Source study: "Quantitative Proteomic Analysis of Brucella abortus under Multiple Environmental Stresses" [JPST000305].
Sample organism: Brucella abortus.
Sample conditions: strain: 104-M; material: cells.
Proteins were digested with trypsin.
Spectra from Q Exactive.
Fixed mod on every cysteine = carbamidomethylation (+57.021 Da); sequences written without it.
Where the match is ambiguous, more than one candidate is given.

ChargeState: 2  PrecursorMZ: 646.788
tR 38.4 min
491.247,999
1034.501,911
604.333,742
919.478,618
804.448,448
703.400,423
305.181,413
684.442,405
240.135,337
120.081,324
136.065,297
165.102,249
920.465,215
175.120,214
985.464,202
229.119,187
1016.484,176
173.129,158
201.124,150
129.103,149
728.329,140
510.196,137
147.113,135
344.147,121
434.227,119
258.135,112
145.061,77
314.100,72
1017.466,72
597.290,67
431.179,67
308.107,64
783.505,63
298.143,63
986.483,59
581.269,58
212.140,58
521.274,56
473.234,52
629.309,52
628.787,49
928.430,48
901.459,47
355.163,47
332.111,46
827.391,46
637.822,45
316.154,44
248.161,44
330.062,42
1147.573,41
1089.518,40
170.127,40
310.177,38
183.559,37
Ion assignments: {"147.113": "y1", "310.177": "y2", "597.290": "y5", "728.329": "y6", "827.391": "y7", "985.464": "y9", "308.107": "b2", "129.103": "y1-18", "120.081": "immonium F"}
Candidates, best first:
  FCGTVMTGEYK, 0.90
Formula: C56H85N13O18S2
Monoisotopic mass: 1291.5577 Da
Intensity explained: 12%
Source protein: DUF2147 domain-containing protein (BruAb1_0646, Q57EB3)
Residues the ladder does not order: F1-C2, G3-T4, T7-E9
Likely also present: GSLDDTVIGEGTK, charge 2, m/z 646.32; its peaks: b2 145.061, y2 248.161, y3 305.181, y4 434.227, y5 491.247, y6 604.333, y7 703.400, y8 804.448, y9 919.478, y10 1034.501